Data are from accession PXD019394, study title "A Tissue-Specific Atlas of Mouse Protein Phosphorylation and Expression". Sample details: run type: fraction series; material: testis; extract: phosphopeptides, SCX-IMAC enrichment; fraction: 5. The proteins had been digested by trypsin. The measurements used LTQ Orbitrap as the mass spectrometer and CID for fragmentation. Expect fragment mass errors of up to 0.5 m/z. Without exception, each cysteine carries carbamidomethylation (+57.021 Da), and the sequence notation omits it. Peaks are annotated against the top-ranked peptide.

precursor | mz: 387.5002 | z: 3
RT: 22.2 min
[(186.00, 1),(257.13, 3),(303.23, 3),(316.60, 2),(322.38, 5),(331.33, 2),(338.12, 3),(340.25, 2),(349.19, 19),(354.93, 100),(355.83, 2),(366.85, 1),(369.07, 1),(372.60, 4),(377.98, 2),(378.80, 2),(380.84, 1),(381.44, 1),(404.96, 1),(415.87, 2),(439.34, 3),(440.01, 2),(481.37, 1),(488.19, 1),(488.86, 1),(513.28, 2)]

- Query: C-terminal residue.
  It is arginine (R).

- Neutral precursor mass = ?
  First m/z − 1.00728, then × 3: 1159.479 Da.

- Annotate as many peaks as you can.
  303.23,y2
257.13,y4++
439.34,y7-H3PO4++
354.93,p-H3PO4+++

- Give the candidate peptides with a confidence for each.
  ANS(ph)KS(ph)PLQR (confidence 99%)

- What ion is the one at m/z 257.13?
  Assignment for m/z 257.13: y4++, i.e. the last 4 residues (PLQR), charge 2+.